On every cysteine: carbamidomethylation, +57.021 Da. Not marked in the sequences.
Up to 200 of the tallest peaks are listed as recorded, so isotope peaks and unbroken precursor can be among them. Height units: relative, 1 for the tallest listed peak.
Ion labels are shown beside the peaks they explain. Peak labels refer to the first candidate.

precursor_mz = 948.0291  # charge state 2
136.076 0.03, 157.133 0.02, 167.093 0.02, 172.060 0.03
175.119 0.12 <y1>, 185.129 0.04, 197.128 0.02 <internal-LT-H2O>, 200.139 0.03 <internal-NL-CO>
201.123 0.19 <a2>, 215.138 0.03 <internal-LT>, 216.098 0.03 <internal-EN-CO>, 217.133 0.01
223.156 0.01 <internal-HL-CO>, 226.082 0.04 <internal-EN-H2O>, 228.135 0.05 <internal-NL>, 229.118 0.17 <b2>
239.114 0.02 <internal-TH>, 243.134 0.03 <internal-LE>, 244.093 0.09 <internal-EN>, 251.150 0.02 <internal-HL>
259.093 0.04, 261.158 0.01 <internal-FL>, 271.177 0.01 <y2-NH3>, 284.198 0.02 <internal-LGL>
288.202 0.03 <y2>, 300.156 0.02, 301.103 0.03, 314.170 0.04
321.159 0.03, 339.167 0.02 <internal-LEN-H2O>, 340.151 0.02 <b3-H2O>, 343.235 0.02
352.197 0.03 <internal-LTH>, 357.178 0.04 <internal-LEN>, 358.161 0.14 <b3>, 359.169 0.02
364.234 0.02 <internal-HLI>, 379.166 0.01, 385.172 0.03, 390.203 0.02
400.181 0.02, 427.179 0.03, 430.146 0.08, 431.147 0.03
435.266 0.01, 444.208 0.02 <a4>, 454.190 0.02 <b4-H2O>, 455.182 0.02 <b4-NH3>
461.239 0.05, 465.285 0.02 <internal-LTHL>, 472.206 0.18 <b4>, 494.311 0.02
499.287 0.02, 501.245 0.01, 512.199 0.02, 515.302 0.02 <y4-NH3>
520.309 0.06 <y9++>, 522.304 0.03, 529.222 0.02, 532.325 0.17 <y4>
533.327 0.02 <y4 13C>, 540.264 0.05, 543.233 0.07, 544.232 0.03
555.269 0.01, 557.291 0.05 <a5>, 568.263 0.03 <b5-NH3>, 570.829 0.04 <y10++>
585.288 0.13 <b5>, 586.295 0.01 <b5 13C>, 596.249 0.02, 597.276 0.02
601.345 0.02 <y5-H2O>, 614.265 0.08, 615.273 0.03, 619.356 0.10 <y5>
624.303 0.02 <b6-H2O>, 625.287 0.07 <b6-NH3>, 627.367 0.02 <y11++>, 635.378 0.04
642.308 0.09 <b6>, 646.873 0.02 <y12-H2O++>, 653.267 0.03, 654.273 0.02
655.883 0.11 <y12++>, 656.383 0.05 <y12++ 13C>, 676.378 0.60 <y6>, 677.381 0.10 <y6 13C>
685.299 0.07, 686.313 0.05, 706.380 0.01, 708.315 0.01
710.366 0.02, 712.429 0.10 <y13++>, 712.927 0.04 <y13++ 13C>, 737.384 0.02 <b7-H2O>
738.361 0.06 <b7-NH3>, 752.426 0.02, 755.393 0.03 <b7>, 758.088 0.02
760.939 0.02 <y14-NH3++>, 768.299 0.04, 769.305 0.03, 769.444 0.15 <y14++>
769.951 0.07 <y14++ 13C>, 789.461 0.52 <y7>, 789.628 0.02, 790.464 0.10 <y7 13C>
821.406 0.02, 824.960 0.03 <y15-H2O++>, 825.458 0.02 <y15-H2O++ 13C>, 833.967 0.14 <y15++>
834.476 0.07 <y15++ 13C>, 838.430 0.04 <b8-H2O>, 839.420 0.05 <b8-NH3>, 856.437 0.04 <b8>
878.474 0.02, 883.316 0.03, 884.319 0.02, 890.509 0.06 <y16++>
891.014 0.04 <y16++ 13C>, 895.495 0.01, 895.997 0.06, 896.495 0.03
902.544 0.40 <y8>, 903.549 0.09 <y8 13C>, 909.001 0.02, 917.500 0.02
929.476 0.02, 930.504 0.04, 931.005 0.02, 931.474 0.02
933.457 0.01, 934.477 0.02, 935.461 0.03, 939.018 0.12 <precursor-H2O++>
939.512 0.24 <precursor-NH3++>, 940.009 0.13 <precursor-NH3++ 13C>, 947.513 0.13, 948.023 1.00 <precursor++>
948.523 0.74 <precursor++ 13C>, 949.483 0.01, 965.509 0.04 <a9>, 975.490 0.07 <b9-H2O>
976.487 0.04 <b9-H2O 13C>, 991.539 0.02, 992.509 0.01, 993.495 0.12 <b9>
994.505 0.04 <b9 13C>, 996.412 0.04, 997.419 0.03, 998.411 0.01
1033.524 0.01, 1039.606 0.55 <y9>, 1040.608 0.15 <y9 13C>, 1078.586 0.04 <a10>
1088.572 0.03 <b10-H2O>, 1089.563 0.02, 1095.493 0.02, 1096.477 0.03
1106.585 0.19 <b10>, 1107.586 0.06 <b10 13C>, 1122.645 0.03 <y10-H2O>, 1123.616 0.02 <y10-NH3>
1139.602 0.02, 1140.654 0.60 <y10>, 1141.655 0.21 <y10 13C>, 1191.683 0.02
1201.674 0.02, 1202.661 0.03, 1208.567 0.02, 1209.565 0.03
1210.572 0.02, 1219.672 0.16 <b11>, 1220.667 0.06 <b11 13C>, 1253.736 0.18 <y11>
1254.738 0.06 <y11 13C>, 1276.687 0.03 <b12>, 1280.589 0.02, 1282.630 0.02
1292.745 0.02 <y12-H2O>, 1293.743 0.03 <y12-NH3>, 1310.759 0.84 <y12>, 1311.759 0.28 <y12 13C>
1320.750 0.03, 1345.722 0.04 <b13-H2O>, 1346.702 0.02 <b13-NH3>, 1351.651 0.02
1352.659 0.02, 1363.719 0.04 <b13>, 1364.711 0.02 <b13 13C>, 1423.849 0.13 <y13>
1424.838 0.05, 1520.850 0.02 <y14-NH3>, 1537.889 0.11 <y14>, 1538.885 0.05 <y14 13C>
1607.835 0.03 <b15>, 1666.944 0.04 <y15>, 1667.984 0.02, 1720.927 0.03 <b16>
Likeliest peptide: DLENLGLTHLIGSPFLR
P(correct): 99%
PTMs: none | Chemical formula: C86H139N23O25 | Precursor mass error: +6.5 ppm | Intensity explained: 83% | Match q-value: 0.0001 | Source protein: Nucleolar protein 10 (NOL10, Q9BSC4) | Observed mass: 1894.044 Da

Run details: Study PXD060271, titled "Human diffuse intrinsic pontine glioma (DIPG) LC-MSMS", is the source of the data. The specimen is from Homo sapiens. Sample conditions: material: cells; extract: anti-Flag immunoprecipitation. For digestion, trypsin was used. For these measurements the instrument was Q Exactive HF and fragmentation was done by HCD.